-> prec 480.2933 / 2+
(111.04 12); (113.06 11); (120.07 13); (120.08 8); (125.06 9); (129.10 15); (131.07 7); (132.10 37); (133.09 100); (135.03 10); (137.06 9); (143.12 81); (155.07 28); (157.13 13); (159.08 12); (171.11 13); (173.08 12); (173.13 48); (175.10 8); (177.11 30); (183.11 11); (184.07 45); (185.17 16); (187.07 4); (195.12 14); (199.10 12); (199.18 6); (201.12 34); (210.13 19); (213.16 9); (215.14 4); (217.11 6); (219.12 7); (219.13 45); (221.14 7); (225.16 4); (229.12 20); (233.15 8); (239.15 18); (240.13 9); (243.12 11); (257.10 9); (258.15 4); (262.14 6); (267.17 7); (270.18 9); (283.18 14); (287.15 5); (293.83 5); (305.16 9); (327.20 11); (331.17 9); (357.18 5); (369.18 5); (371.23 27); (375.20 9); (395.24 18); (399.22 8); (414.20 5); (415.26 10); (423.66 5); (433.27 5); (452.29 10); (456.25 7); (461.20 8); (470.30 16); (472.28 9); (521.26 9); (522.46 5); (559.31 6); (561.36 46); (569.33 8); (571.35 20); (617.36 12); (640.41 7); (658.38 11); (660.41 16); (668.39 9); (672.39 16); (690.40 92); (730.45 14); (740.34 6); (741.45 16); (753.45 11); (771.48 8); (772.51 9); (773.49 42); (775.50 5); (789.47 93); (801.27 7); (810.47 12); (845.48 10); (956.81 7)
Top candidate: GLVEKLTSL
Match confidence: confident
Mods: none
Formula: C43H78N10O14
Error: +2.2 ppm
Intensity explained: 39%
Bond coverage: 7 of 8
From protein: Unconventional myosin-Vc (MYO5C, Q9NQX4)
Location: 907-915
Taxon: Homo sapiens
Matched peaks: 789.47 y7, 690.40 y6, 143.12 a2, 561.36 y5, 219.13 y2, 132.10 y1, 201.12 y2-H2O, 371.23 b7²⁺, 395.24 y7²⁺, 672.39 y6-H2O, 741.45 b7, 470.30 internal LVEK, 171.11 b2, 810.47 b8-H2O, 415.26 y4-H2O, 270.18 b3, 472.28 internal EKLT, 399.22 b4, 640.41 b6, 433.27 y4

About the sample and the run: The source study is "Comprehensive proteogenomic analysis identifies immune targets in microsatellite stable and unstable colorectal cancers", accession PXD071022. Species: Homo sapiens. The sample: material: primary tumor tissue (colon); clinical group: colorectal adenocarcinoma; extract: HLA class I peptides (W6/32 immunoprecipitation). Digestion: none; peptides measured without protease treatment. The measurements were made on Orbitrap Ascend.